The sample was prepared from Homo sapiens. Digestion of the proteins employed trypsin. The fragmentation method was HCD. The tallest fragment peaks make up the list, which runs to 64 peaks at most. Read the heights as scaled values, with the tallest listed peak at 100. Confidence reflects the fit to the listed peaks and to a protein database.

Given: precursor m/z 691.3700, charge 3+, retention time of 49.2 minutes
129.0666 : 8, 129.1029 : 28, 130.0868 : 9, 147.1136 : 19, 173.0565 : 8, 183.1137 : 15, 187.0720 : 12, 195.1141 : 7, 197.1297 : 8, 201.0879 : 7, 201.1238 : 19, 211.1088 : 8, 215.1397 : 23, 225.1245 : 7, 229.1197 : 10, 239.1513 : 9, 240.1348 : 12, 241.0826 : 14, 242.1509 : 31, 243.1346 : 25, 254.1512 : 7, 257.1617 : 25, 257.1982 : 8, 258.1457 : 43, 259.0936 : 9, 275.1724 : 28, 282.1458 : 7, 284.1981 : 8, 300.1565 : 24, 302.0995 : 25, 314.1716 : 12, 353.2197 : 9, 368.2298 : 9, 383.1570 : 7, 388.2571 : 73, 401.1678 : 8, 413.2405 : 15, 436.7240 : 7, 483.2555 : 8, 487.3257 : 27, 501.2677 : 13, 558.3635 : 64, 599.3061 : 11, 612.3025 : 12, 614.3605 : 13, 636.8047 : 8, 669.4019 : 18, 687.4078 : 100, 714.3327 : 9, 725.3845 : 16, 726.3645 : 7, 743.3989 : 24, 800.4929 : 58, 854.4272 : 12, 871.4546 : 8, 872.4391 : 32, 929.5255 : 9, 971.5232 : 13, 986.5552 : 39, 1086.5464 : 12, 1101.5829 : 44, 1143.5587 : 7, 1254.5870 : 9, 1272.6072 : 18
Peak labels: 129.1029 b2 2+, 130.0868 y1-NH3, 147.1136 y1, 173.0565 int DG, 187.0720 int GE, 201.0879 int EA, 201.1238 int DL-CO, 215.1397 int LQ(deam)-CO, 229.1197 int DL, 241.0826 int Q(deam)E-H2O, 242.1509 int LQ, 243.1346 int LQ(deam), 257.1617 y2-H2O, 257.1982 b2, 258.1457 y2-NH3, 259.0936 int Q(deam)E, 275.1724 y2, 282.1458 int GEI-H2O, 284.1981 int AVL, 300.1565 int GEI, 302.0995 int DGE, 314.1716 int IEA, 368.2298 b3-H2O, 388.2571 y3, 401.1678 int EVDG, 413.2405 int IEAV, 436.7240 b7 2+, 483.2555 b4-H2O, 487.3257 y4, 501.2677 b4, 558.3635 y5, 636.8047 b11 2+, 669.4019 y6-H2O, 687.4078 y6, 725.3845 b6-H2O, 726.3645 b6-NH3, 743.3989 b6, 800.4929 y7, 854.4272 b7-H2O, 872.4391 b7, 986.5552 y9, 1086.5464 b9, 1101.5829 y10, 1143.5587 b10, 1254.5870 b11-H2O, 1272.6072 b11
Top hit: KKEDLQ(deam)EVDGEIEAVLQK [probable]
Modified residues: deamidation on Q6
Precursor error: +9.5 ppm
Intensity explained: 85%
Bond coverage: 14 of 17
Organism: Homo sapiens
Precursor neutral mass: 2071.088 Da